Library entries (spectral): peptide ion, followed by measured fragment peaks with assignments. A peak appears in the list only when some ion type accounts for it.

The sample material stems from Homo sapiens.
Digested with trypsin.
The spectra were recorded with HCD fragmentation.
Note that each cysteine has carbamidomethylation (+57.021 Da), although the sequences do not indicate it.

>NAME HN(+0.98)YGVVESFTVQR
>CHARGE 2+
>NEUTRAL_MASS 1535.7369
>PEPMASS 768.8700
|Product m/z|rel. int. %|Ion|
|:-:|:-:|:-:|
|101.0714|7|imm Q|
|110.0717|100|imm H|
|120.0811|11|imm F|
|136.0760|7|imm Y|
|173.1288|7|int(TV-CO)|
|175.1192|19|y1+|
|201.1235|9|int(TV)|
|235.0824|8|b2-H2O+|
|253.0933|54|b2+|
|336.1190|6|int(N(+0.98)YG)|
|402.2422|6|y3+|
|416.1565|25|b3+|
|455.1649|11|b4-H2O+|
|503.2936|7|y4+|
|544.2521|6|a5+|
|572.2444|21|b5+|
|650.3575|6|y5+|
|737.3937|22|y6+|
|759.8733|43|prec-H2O++|
|866.4380|27|y7+|
|965.5048|44|y8+|
|1104.5699|11|y10-NH3+|
|1121.5953|34|y10+|
|1284.6598|44|y11+|
|1381.6868|8|y12-H2O+|
|1382.6643|7|y12-NH3+|
|1399.6892|39|y12+|
ID confidence: 0.90

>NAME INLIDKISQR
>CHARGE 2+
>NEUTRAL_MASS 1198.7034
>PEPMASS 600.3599
|Product m/z|rel. int. %|Ion|
|:-:|:-:|:-:|
|175.1196|5|y1+|
|200.1402|19|a2+|
|211.1083|11|b2-NH3+|
|228.1351|99|b2+|
|229.1179|3|int(ID)|
|341.2193|64|b3+|
|373.7115|3|y6++|
|390.2110|31|y3+|
|430.2560|10|y7++|
|456.2474|3|int(NLID)|
|486.7976|36|y8++|
|503.2950|27|y4+|
|535.3063|13|y9-NH3++|
|543.8188|54|y9++|
|591.3575|4|prec-H2O++|
|591.8516|14|prec-NH3++|
|631.3895|46|y5+|
|729.3925|4|y6-NH3+|
|746.4167|100|y6+|
|859.5018|69|y7+|
|972.5854|40|y8+|
|1086.6302|14|y9+|
ID confidence: 0.99